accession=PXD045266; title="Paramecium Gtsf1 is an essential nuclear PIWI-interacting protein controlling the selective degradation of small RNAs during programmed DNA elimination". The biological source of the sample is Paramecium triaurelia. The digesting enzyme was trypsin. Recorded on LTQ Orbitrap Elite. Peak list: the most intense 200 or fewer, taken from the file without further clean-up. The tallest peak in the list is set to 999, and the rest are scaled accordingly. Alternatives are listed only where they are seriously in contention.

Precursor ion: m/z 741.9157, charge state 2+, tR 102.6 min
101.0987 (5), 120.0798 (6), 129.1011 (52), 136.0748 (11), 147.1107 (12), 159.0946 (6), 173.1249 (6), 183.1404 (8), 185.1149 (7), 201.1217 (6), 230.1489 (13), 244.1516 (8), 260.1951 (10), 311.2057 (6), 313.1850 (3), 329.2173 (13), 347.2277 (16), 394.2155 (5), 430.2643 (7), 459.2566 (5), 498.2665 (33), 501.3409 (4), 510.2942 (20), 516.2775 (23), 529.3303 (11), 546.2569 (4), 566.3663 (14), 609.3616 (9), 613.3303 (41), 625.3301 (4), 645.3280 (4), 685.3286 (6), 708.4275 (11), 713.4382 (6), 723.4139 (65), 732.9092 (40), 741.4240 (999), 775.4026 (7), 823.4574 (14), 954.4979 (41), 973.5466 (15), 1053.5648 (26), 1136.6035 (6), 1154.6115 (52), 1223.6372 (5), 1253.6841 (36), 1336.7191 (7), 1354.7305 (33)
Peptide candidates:
  KTVTVMDVVYSLK | 0.99
Mods: none
Precursor neutral mass: 1481.817 Da
Fragment assignments: y1 +K = 147.1107, y2 +L = 260.1951, y3 +S = 347.2277, y4 +Y = 510.2942, y5 +V = 609.3616, y6 +V = 708.4275, y7 +D = 823.4574, y8 +M = 954.4979, y9 +V = 1053.5648, y10 +T = 1154.6115, y11 +V = 1253.6841, y12 +T = 1354.7305, b2 +KT = 230.1489, b3 +V = 329.2173, b4 +T = 430.2643, b5 +V = 529.3303, b7 +MD = 775.4026, b9 +VV = 973.5466, b10 +Y = 1136.6035, b11 +S = 1223.6372, b12 +L = 1336.7191, y1-H2O = 129.1011, b3-H2O = 311.2057, a5 = 501.3409, parent-H2O²⁺ = 732.9092, TV internal = 201.1217, imm Y = 136.0748